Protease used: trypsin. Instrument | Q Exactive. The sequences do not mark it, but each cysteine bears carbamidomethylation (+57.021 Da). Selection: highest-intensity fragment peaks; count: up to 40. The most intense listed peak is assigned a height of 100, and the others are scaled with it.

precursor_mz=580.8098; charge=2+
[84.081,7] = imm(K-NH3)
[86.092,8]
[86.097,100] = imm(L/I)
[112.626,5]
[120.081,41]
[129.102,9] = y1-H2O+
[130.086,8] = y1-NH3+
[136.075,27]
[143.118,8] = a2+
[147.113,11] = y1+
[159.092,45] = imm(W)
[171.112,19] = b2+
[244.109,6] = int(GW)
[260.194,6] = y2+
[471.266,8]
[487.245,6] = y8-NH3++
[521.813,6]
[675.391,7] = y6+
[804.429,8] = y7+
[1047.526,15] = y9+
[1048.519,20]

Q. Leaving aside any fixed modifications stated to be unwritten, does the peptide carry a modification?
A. No, there is none to report.

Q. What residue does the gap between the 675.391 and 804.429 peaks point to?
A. Between the peaks lies a gap of 129.038, matching glutamate (E), for which the residue mass is 129.043.

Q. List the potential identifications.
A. IGWENGIMIK
Probability correct: 0.99
Lower-ranked matches: none found

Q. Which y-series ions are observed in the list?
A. y1, y2, y6, y7 and y9.

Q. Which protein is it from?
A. Acetyl-coa carboxylase (ACC, B5YMF5, Thalassiosira pseudonana), residues 283 to 292.